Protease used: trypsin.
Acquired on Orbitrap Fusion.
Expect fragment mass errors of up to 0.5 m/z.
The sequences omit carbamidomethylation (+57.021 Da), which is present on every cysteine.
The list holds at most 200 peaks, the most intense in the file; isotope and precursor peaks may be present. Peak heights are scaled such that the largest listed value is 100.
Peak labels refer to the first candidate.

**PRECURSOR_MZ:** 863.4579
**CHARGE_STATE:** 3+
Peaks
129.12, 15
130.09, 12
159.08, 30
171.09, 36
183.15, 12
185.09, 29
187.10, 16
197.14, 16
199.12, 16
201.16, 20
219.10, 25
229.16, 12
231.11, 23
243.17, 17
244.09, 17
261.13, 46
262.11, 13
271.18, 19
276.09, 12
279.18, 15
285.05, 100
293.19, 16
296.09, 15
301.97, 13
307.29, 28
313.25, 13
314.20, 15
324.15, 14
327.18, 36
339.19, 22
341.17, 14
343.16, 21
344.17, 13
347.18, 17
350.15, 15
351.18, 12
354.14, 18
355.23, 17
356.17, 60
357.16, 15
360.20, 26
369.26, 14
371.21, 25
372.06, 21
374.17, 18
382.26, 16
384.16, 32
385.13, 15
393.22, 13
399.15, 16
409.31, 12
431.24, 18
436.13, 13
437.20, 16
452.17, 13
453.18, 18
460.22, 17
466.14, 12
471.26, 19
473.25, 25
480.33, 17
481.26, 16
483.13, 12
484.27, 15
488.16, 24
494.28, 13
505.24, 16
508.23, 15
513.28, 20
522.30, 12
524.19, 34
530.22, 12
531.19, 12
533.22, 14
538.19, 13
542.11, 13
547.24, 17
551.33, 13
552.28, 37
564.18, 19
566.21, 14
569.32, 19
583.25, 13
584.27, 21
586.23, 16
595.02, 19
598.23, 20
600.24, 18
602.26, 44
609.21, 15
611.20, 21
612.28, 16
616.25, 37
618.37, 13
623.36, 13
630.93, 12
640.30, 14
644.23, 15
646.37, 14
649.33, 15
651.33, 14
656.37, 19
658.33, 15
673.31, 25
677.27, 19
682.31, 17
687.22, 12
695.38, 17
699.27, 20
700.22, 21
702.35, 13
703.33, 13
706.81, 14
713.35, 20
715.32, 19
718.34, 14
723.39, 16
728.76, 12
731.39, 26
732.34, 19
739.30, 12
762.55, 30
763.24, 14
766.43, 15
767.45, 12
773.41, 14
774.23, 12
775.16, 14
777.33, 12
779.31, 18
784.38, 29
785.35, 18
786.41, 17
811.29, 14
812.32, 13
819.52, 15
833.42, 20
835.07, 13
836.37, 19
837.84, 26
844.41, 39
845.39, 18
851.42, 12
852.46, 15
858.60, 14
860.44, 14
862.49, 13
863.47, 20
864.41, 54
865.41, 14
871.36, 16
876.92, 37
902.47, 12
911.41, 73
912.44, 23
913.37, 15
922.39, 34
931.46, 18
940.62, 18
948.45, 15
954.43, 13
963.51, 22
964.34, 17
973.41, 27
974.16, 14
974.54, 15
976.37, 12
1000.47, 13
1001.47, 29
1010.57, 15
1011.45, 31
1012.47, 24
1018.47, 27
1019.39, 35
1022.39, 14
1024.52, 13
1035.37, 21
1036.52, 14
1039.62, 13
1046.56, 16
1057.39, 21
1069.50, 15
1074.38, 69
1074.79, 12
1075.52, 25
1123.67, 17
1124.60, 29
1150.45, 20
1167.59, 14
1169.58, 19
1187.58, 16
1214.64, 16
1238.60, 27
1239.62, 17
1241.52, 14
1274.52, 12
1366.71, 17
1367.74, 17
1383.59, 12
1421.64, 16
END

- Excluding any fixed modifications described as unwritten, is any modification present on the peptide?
  No reportable modification.

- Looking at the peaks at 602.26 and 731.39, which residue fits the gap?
  Observed 129.13, residue mass 129.04, matched to glutamate (E).

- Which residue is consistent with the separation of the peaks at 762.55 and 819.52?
  The gap equals 56.97 and corresponds to glycine (G), which has a residue mass of 57.02.

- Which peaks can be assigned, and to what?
    261.13 y2
  360.20 y3
  473.25 y4
  602.26 y5
  731.39 y6
  844.41 y7
  973.41 y8
  1074.38 y9
  1187.58 y10
  1421.64 y12
  1019.39 y18++
  171.09 b2
  285.05 b3
  384.16 b4
  552.28 b6
  649.33 b7
  762.55 b8
  819.52 b9
  1167.59 b12
  343.16 y3-NH3
  713.35 y6-H2O
  356.17 a4
  584.27 b12++ or y5-H2O
  845.39 y7 iso1

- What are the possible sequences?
  LGNVPAPLGGYQFSLTELEELVNK - high

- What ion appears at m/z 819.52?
  The ion observed at m/z 819.52 is b9. It represents the first 9 residues (LGNVPAPLG), charge 1+.

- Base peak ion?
  At m/z 285.05 the ion is b3, which denotes the first 3 residues (LGN), charge 1+.

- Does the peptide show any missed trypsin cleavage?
  No missed sites.

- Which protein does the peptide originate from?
  Ppx/GppA phosphatase (Tery_0231, Q119V5), residues 246 to 269.